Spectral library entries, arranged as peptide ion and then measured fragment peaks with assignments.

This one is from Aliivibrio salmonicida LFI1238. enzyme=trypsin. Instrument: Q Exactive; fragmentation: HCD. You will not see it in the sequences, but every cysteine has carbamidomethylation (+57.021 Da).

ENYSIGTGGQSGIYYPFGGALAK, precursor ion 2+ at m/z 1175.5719
MZ=218.150|INT=11 [y2]
MZ=223.107|INT=5
MZ=226.082|INT=16 [b2-H2O]
MZ=233.092|INT=11
MZ=244.093|INT=28 [b2]
MZ=278.113|INT=5 [int NY]
MZ=312.155|INT=5
MZ=331.234|INT=9 [y3]
MZ=347.135|INT=5
MZ=359.172|INT=5 [int PFGG]
MZ=361.150|INT=10
MZ=389.145|INT=11 [b3-H2O]
MZ=402.213|INT=7
MZ=402.270|INT=6 [y4]
MZ=407.156|INT=11 [b3]
MZ=430.208|INT=13 [int PFGGA]
MZ=441.140|INT=9
MZ=458.167|INT=30
MZ=459.150|INT=5
MZ=459.293|INT=7 [y5]
MZ=476.177|INT=26 [b4-H2O]
MZ=494.188|INT=6 [b4]
MZ=515.297|INT=9
MZ=516.314|INT=22 [y6]
MZ=543.293|INT=14 [int PFGGAL]
MZ=571.251|INT=5 [int YYPF]
MZ=589.261|INT=7 [b5-H2O]
MZ=614.330|INT=11
MZ=640.306|INT=5
MZ=663.381|INT=6 [y7]
MZ=742.424|INT=5
MZ=760.434|INT=100 [y8]
MZ=923.498|INT=30 [y9]
MZ=1086.562|INT=27 [y10]
MZ=1256.669|INT=12 [y12]
MZ=1343.700|INT=15 [y13]
MZ=1528.777|INT=5 [y15]
MZ=1529.782|INT=6 [y15 isotope]
MZ=1585.800|INT=12 [y16]
MZ=1743.870|INT=17 [y18]
Posterior probability: 99%

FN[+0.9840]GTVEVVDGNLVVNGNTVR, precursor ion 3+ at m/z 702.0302
MZ=171.149|INT=7
MZ=172.071|INT=4 [int GN]
MZ=173.128|INT=6 [int TV-CO]
MZ=175.119|INT=25 [y1]
MZ=186.124|INT=5
MZ=187.144|INT=6
MZ=189.087|INT=7
MZ=197.128|INT=4
MZ=199.071|INT=4
MZ=201.123|INT=8 [int TV]
MZ=215.139|INT=11
MZ=216.098|INT=6 [int NT]
MZ=217.081|INT=4
MZ=217.097|INT=6
MZ=229.118|INT=5 [int VE]
MZ=240.134|INT=5
MZ=243.134|INT=4
MZ=256.093|INT=5
MZ=274.187|INT=5 [y2]
MZ=287.098|INT=8 [int DGN]
MZ=355.161|INT=7
MZ=546.299|INT=21 [y5]
MZ=601.282|INT=6
MZ=643.315|INT=8 [y6-NH3]
MZ=649.282|INT=6 [b6]
MZ=660.342|INT=55 [y6]
MZ=700.388|INT=5
MZ=730.340|INT=6 [b7-H2O]
MZ=742.385|INT=10 [y7-NH3]
MZ=748.350|INT=12 [b7]
MZ=759.410|INT=100 [y7]
MZ=847.419|INT=7 [b8]
MZ=858.478|INT=32 [y8]
MZ=927.466|INT=4
MZ=962.445|INT=6 [b9]
MZ=1026.537|INT=5
MZ=1115.496|INT=4 [b11-H2O]
MZ=1116.492|INT=6 [b11-NH3]
MZ=1133.511|INT=17 [b11]
MZ=1246.584|INT=5 [b12]
Posterior probability: 95%

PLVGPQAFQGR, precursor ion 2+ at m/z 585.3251
MZ=84.045|INT=8 [Q-NH3 immonium]
MZ=84.081|INT=19
MZ=86.097|INT=59 [L/I immonium]
MZ=101.071|INT=11 [Q immonium]
MZ=102.055|INT=6
MZ=110.072|INT=32
MZ=120.081|INT=48 [F immonium]
MZ=129.102|INT=29
MZ=130.086|INT=12
MZ=136.076|INT=23
MZ=147.113|INT=16
MZ=166.061|INT=15
MZ=173.128|INT=5
MZ=175.119|INT=10 [y1]
MZ=183.149|INT=100 [a2]
MZ=185.165|INT=7
MZ=211.144|INT=96 [b2]
MZ=218.150|INT=7
MZ=226.118|INT=7 [int PQ]
MZ=228.113|INT=6
MZ=232.140|INT=5 [y2]
MZ=249.123|INT=9
MZ=273.134|INT=12
MZ=284.103|INT=15
MZ=285.134|INT=5
MZ=301.129|INT=42
MZ=310.212|INT=9 [b3]
MZ=319.197|INT=5
MZ=402.211|INT=12 [y7^2]
MZ=448.197|INT=9
MZ=504.269|INT=9
MZ=507.267|INT=8 [y4]
MZ=578.304|INT=10 [y5]
MZ=610.319|INT=6
MZ=723.402|INT=8
MZ=740.375|INT=6
MZ=803.415|INT=15 [y7]
MZ=860.436|INT=33 [y8]
MZ=870.471|INT=14
MZ=959.505|INT=18 [y9]
Posterior probability: 99%

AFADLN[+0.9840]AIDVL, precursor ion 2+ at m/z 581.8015
MZ=84.045|INT=3
MZ=84.081|INT=2
MZ=86.097|INT=100 [L/I immonium]
MZ=88.040|INT=5 [D immonium]
MZ=92.175|INT=3
MZ=102.055|INT=4
MZ=120.081|INT=29 [F immonium]
MZ=129.102|INT=3
MZ=132.102|INT=45 [y1]
MZ=136.076|INT=4
MZ=157.134|INT=3 [int AI-CO]
MZ=159.077|INT=2 [int AD-CO]
MZ=175.119|INT=3
MZ=185.129|INT=3 [int AI]
MZ=187.071|INT=4 [int AD]
MZ=187.108|INT=25 [int DV-CO]
MZ=191.118|INT=28 [a2]
MZ=201.123|INT=3 [int DL-CO]
MZ=215.103|INT=12 [int DV]
MZ=219.113|INT=20 [b2]
MZ=229.118|INT=12 [int DL]
MZ=231.170|INT=12 [y2]
MZ=290.150|INT=5 [b3]
MZ=299.172|INT=2
MZ=300.155|INT=14 [int ADL]
MZ=334.139|INT=7 [int FAD]
MZ=344.145|INT=3 [int DLN[+0.9840]]
MZ=371.193|INT=3
MZ=397.172|INT=2
MZ=405.176|INT=9 [b4]
MZ=414.198|INT=2
MZ=415.182|INT=9 [int ADLN[+0.9840]]
MZ=447.224|INT=2 [int FADL]
MZ=473.240|INT=2
MZ=486.220|INT=4
MZ=490.266|INT=4 [a5]
MZ=518.261|INT=4 [b5]
MZ=615.276|INT=3 [b6-H2O]
MZ=633.286|INT=4 [b6]
MZ=704.326|INT=5 [b7]
Posterior probability: 99%